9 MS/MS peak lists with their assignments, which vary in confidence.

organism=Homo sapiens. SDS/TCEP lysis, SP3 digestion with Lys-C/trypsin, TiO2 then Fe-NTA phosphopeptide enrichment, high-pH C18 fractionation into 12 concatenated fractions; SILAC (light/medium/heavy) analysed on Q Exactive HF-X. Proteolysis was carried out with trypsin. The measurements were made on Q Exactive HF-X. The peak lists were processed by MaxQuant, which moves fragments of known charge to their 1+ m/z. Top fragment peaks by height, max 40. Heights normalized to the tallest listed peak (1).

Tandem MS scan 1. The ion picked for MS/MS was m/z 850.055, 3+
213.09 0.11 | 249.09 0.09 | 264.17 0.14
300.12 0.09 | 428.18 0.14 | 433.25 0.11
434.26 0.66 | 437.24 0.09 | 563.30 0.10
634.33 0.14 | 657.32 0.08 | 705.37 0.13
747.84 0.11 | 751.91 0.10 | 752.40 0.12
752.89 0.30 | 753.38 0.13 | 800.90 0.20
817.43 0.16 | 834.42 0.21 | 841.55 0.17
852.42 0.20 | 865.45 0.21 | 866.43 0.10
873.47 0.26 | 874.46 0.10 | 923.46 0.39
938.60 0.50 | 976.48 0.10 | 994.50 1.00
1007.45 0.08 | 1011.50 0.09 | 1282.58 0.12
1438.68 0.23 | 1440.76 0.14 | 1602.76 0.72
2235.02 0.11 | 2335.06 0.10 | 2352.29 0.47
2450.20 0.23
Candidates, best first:
1. GGAHLTESVAAPDSGASS(ph)PAAAEPGEK(+4) (fair)
2. GGAHLTESVAAPDSGAS(ph)SPAAAEPGEK(+4) (speculative)
From protein: Mitogen-activated protein kinase kinase kinase 1 (MAP3K1, Q13233)
Protein's organism: Homo sapiens
Precursor neutral mass: 2547.143 Da
Matched peaks for the leading candidate:
ion	m/z
internal PDS	300.12
internal PDSGA	428.18
y4	434.26
y9++	437.24
y5	563.30
y6	634.33
y7	705.37
b9-H2O	834.42
b9	852.42
y9	873.47
b10	923.46
b11-H2O	976.48
b11	994.50

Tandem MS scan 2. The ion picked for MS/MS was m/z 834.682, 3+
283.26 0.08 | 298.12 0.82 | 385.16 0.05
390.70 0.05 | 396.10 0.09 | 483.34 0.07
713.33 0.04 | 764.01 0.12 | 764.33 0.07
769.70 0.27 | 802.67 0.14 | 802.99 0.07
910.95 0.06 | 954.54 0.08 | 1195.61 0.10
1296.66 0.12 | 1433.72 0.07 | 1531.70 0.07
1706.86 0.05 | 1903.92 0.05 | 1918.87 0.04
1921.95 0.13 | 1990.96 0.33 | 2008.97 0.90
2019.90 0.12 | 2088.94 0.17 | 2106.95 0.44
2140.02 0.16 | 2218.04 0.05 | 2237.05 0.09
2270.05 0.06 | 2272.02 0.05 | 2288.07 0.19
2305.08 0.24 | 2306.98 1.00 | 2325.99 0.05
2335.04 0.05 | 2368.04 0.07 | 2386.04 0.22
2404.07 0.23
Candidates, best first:
1. S(ph)PMSTNSSVHTGS(ph)DVEQDAEK(+4)K(+4) (fair)
2. S(ph)PMSTNSSVHT(ph)GSDVEQDAEK(+4)K(+4) (speculative)
From protein: MYND-type zinc finger-containing chromatin reader ZMYND8 (ZMYND8, Q9ULU4)
Protein's organism: Homo sapiens
Precursor neutral mass: 2501.024 Da
Matched peaks for the leading candidate:
ion	m/z
y2	283.26
b3-H3PO4	298.12
b4-H3PO4	385.16
b3	396.10
y4	483.34
y17-H3PO4++	910.95
y8	954.54
y11-H3PO4	1195.61
y12-H3PO4	1296.66
y13-H3PO4	1433.72
y13	1531.70
y16-H3PO4	1706.86
y17	1918.87
y18-H3PO4	1921.95
y19-H3PO4	2008.97
y18	2019.90
y19-H2O	2088.94
y19	2106.95
y20-H3PO4	2140.02
y21-H3PO4	2237.05
y21	2335.04

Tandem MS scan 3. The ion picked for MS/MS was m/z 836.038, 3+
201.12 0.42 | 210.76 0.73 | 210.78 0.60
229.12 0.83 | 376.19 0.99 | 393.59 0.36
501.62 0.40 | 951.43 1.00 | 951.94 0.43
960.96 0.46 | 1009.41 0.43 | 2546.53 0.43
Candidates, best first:
1. LDFLPEM(ox)MVDHC(cam)SLNSS(ph)PVSK(+4) (speculative)
2. LDFLPEMM(ox)VDHC(cam)S(ph)LNSSPVSK(+4) (speculative)
3. LDFLPEM(ox)MVDHC(cam)S(ph)LNSSPVSK(+4) (speculative)
4. LDFLPEM(ox)MVDHC(cam)SLNS(ph)SPVSK(+4) (speculative)
Precursor neutral mass: 2505.092 Da
Matched peaks for the leading candidate:
ion	m/z
a2	201.12
b2	229.12
b3	376.19
y17++	1009.41

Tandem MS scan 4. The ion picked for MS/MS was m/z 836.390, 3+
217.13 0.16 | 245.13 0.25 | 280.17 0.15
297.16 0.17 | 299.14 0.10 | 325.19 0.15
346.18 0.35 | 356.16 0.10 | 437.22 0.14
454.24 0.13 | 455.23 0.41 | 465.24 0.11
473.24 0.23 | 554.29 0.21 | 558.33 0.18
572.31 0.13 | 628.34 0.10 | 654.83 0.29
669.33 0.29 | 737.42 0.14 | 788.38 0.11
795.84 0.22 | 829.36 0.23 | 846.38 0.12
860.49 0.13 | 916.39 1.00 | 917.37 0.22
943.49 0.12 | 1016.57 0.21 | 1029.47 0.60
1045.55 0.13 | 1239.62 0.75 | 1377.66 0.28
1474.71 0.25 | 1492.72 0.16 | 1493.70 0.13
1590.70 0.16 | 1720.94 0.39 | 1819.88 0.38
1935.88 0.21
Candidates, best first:
1. GVSASAVPFTPSS(ph)PLLSC(cam)SQEGSR(+6) (good)
Intensity explained: 65%
Backbone bonds with an ion: 11 of 23
From protein: ARF GTPase-activating protein GIT1 (GIT1, Q9Y2X7)
Protein's organism: Homo sapiens
Precursor neutral mass: 2506.148 Da
Stretches of unproven order: G1-A6, P8-F9, P11-S13, P14-L15, S19-Q20, G22-R24
Matched peaks:
ion	m/z
internal PF-CO	217.13
internal PF	245.13
b4-H2O	297.16
y3	325.19
internal PFT	346.18
y4	454.24
b6-H2O	455.23
b6	473.24
b7-H2O	554.29
b7	572.31
y12-H3PO4++	654.83
y6	669.33
y14++	795.84
y7	829.36
y15++	846.38
y8	916.39
y9	1029.47
y11	1239.62
y14-H3PO4	1492.72
y14	1590.70
y17	1935.88

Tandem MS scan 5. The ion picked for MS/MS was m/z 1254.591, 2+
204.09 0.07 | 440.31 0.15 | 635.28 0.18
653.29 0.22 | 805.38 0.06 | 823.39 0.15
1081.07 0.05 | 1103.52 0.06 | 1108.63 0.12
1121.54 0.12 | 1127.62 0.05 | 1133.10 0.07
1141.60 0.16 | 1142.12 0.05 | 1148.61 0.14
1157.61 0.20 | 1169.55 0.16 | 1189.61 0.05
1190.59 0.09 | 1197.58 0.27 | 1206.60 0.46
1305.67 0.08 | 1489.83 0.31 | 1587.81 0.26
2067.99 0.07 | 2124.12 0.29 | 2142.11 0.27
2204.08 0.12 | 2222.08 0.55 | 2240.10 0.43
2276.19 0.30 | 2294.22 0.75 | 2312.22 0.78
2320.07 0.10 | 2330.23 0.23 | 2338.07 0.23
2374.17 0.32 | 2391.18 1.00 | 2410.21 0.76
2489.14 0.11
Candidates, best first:
1. VAPGPSSGST(ph)PGQVPGSSALSS(ph)PR(+6)R(+6) (speculative)
2. VAPGPS(ph)SGSTPGQVPGSSALSS(ph)PR(+6)R(+6) (speculative)
3. VAPGPSS(ph)GSTPGQVPGSSALSS(ph)PR(+6)R(+6) (speculative)
Precursor neutral mass: 2507.167 Da
Matched peaks for the leading candidate:
ion	m/z
y3	440.31
b10-H3PO4	823.39
y11-H3PO4	1108.63
y23++	1169.55
y11	1206.60
y12	1305.67
y15-H3PO4	1489.83
y15	1587.81
y23-H3PO4	2240.10
y23-H2O	2320.07
y23	2338.07

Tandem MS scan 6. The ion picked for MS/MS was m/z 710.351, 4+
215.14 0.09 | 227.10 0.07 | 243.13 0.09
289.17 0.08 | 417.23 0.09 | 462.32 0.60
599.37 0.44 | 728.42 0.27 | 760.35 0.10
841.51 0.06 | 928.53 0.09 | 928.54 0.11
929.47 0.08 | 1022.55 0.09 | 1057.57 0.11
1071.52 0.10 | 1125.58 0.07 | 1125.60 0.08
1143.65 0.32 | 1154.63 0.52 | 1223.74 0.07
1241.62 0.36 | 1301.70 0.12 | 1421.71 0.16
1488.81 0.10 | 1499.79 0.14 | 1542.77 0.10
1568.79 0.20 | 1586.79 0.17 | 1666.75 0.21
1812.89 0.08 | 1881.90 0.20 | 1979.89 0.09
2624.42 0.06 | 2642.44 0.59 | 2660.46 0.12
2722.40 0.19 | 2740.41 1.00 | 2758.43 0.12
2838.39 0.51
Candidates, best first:
1. R(+6)GS(ph)QPSTPR(+6)LS(ph)PTFPESIEHPLAR(+6) (tentative)
2. R(+6)GS(ph)QPST(ph)PR(+6)LSPTFPESIEHPLAR(+6) (speculative)
3. R(+6)GS(ph)QPS(ph)TPR(+6)LSPTFPESIEHPLAR(+6) (speculative)
4. R(+6)GSQPST(ph)PR(+6)LS(ph)PTFPESIEHPLAR(+6) (speculative)
From protein: RNA-binding E3 ubiquitin-protein ligase MEX3C (MEX3C, Q5U5Q3)
Protein's organism: Homo sapiens
Precursor neutral mass: 2837.375 Da
Matched peaks for the leading candidate:
ion	m/z
internal IE-CO	215.14
internal PE	227.10
internal IE	243.13
b3-H3PO4	289.17
b4-H3PO4	417.23
y4	462.32
y5	599.37
y6	728.42
b13-H2O++	760.35
y7	841.51
y8	928.53
y9	1057.57
b19-H3PO4++	1071.52
y10	1154.63
b11-H3PO4	1241.62
y11	1301.70
y13	1499.79
b14-H3PO4	1586.79
b14-H2O	1666.75
b16-H3PO4	1812.89
b17-H2O	1979.89
parent	2838.39

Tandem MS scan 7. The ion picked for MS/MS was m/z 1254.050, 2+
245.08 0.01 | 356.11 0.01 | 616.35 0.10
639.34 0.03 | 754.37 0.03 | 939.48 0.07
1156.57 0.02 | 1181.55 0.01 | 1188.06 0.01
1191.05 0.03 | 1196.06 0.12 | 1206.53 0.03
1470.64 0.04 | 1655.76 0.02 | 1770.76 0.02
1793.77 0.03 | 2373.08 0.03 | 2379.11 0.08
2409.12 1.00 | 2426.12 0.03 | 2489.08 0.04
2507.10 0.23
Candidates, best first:
1. R(+6)LPQDHADSC(cam)VVS(ph)SDDEELSR(+6) (speculative)
2. R(+6)LPQDHADS(ph)C(cam)VVSSDDEELSR(+6) (speculative)
3. R(+6)LPQDHADSC(cam)VVSS(ph)DDEELSR(+6) (speculative)
Precursor neutral mass: 2506.085 Da
Matched peaks for the leading candidate:
ion	m/z
b5	616.35
y5	639.34
y6	754.37
b8	939.48
y13-H3PO4	1470.64
b15-H3PO4	1655.76
b16-H3PO4	1770.76
y16-H3PO4	1793.77
parent	2507.10

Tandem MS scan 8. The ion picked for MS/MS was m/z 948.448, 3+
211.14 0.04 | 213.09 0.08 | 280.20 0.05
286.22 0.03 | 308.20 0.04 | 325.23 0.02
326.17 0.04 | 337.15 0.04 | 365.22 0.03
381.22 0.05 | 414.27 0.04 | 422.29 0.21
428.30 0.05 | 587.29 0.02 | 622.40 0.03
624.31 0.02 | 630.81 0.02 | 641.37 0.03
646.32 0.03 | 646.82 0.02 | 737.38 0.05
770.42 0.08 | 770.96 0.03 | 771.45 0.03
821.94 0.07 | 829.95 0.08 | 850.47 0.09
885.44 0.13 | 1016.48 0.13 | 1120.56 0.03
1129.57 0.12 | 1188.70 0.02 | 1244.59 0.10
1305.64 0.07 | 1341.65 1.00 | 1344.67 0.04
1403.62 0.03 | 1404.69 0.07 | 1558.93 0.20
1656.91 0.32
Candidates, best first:
1. LPPLNSDIGGSS(ph)ANVPDLMDEFIAER(+6) (tentative)
2. LPPLNSDIGGS(ph)SANVPDLMDEFIAER(+6) (tentative)
From protein: Ral GTPase-activating protein subunit alpha-1 (RALGAPA1, Q6GYQ0)
Protein's organism: Homo sapiens
Precursor neutral mass: 2842.322 Da
Matched peaks for the leading candidate:
ion	m/z
b2	211.14
internal PD	213.09
a3	280.20
b3	308.20
internal PDL	326.17
y3	381.22
y5	641.37
b7	737.38
y6	770.42
b8	850.47
y7	885.44
y8	1016.48
b12-H3PO4	1120.56
y9	1129.57
y10	1244.59
b14-H3PO4	1305.64
y11	1341.65
b14	1403.62

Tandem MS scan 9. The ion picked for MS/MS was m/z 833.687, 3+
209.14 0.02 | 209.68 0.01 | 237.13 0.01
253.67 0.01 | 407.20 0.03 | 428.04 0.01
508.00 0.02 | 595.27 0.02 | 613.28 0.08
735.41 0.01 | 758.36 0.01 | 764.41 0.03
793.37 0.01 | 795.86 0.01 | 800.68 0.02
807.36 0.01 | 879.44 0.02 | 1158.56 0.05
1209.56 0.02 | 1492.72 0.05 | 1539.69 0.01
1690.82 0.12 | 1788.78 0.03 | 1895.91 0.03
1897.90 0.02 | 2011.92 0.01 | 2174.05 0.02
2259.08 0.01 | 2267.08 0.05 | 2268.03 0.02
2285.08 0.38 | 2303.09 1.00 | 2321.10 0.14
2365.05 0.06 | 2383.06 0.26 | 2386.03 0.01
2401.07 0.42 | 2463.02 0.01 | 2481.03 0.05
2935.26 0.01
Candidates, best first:
1. ER(+6)DHS(ph)PTPSVFNS(ph)DEER(+6)YR(+6) (tentative)
2. ER(+6)DHS(ph)PTPS(ph)VFNSDEER(+6)YR(+6) (speculative)
Precursor neutral mass: 2498.039 Da
Matched peaks for the leading candidate:
ion	m/z
y3++	253.67
b3	407.20
b5-H3PO4	613.28
y5	764.41
y12++	795.86
y6	879.44
y9-H3PO4	1209.56
y12-H3PO4	1492.72
y14-H3PO4	1690.82
y14	1788.78